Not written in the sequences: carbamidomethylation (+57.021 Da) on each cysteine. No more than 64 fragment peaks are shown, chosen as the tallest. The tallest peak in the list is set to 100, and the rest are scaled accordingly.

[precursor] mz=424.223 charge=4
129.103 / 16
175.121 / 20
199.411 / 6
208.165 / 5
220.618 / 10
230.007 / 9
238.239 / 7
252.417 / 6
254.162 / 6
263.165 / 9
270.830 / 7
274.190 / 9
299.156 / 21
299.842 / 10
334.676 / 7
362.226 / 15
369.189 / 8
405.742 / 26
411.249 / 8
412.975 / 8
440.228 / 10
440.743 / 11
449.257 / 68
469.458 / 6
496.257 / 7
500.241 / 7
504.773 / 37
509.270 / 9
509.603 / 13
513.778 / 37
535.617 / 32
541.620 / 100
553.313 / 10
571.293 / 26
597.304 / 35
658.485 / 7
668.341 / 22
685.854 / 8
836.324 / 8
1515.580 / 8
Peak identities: 541.62 y14³⁺, 449.26 y8²⁺, 504.77 y9-H2O²⁺, 513.78 y9²⁺, 597.30 PRDLD internal, 571.29 y10²⁺, 405.74 y7²⁺, 668.34 b6, 175.12 y1, 362.23 y6²⁺, 509.60 y13³⁺ 13C, 440.74 y8-NH3²⁺, 220.62 b4²⁺, 553.31 b5, 299.84 y8³⁺, 440.23 b4, 509.27 y13³⁺, 274.19 y2, 369.19 PRD internal, 411.25 y3, 270.83 y7³⁺, 334.68 b6²⁺, 254.16 PR internal
Sequence: APRDLDESSGVRHVR (high)
Modifications: none
Chemical formula: C69H116N26O24
Cleavages seen: 11 of 14
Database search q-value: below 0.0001
Measured neutral mass: 1692.863 Da

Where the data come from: Enzymatic digestion was performed using trypsin. Setup: Orbitrap Exploris 480, HCD.